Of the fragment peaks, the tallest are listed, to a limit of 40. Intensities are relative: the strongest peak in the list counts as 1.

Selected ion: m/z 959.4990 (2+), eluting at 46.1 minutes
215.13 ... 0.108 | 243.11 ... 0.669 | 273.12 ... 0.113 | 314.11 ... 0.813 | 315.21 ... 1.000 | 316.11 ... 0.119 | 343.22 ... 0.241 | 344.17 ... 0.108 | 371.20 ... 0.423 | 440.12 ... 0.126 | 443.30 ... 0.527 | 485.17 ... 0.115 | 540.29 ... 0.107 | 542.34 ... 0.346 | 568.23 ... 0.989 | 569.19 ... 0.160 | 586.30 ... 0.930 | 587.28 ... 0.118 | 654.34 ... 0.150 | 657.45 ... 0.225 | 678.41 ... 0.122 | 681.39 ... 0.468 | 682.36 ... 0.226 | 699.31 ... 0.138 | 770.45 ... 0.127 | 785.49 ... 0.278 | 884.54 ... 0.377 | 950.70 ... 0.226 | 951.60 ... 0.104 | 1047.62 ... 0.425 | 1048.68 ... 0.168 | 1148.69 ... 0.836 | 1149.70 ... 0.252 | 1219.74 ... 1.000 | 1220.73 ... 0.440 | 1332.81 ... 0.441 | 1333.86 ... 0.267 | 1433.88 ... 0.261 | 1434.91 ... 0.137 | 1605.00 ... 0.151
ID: (+27.99)-DVAGNTLATYVQDVKPAK
Probability correct: 0.85
Modifications: formylation on the N-terminus; Precursor mass error: -0.5 ppm; Intensity explained: 90%; Bond coverage: 14 of 17; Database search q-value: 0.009; Species: Ruminiclostridium cellulolyticum; Stretches of unproven order: D1-V2, P16-K18
Assigned peaks:
* 215.13 = a2
* 243.11 = b2
* 314.11 = b3
* 315.21 = y3
* 343.22 = a4
* 371.20 = b4
* 443.30 = y4
* 485.17 = b5
* 542.34 = y5
* 568.23 = b6-H2O
* 586.30 = b6
* 587.28 = b6 iso1
* 657.45 = y6
* 681.39 = b7-H2O
* 699.31 = b7
* 770.45 = b8
* 785.49 = y7
* 884.54 = y8
* 950.70 = prec-H2O^2
* 1047.62 = y9
* 1048.68 = y9 iso1
* 1148.69 = y10
* 1149.70 = y10 iso1
* 1219.74 = y11
* 1220.73 = y11 iso1
* 1332.81 = y12
* 1333.86 = y12 iso1
* 1433.88 = y13
* 1434.91 = y13 iso1
* 1605.00 = y15

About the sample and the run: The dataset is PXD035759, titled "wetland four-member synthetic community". Sample conditions: organism: Ruminiclostridium cellulolyticum + Desulfovibrio vulgaris + Methanospirillum hungatei + Methanosaeta concilii; strain: H10 + Hildenborough + JF-1 + GP6; material: cells (quad-culture cell pellet); medium: modified VM medium with 10 g/L cellulose. Proteolysis was carried out with trypsin. Fragmentation: HCD; instrument: LTQ Orbitrap Elite. The fragment scans are low resolution (about ±0.5 m/z).